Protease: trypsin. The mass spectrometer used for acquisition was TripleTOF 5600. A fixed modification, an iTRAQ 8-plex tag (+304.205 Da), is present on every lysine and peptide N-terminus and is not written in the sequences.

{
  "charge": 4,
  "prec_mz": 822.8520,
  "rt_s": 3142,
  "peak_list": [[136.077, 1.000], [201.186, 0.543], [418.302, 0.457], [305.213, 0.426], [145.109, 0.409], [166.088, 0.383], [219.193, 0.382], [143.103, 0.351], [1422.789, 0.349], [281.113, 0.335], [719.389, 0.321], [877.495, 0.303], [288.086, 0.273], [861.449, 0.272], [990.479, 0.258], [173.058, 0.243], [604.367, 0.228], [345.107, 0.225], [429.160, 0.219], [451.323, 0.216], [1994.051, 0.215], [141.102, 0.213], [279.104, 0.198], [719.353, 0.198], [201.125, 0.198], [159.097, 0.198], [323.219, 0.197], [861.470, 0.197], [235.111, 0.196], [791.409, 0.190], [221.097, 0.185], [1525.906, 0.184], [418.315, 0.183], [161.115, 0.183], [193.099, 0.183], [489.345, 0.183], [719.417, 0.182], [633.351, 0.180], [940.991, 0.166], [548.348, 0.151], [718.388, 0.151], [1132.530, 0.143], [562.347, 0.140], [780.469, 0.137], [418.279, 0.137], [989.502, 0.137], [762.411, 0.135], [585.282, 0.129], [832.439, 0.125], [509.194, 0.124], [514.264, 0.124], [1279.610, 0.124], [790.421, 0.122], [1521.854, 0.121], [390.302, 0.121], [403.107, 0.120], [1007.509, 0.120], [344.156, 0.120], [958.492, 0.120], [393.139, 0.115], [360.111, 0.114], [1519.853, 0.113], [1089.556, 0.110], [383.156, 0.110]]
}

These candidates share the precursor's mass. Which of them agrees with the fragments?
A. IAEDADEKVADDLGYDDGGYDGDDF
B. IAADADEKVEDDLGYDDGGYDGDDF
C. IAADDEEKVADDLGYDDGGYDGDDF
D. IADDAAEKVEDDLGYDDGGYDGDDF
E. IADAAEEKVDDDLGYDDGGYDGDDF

Candidate D.

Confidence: high
Ions assigned: immonium Y 136.077, y1 166.088, y2 281.113, tag ion 305.213, DDGG internal 345.107, a1 390.302, DGGY internal 393.139, DGDD internal 403.107, b1 418.302, b3 604.367, b4 719.389, b5 790.421, b6 861.470, b12++ 940.991, b19++ 1279.610, b8 1422.789, b9 1521.854, b13 1994.051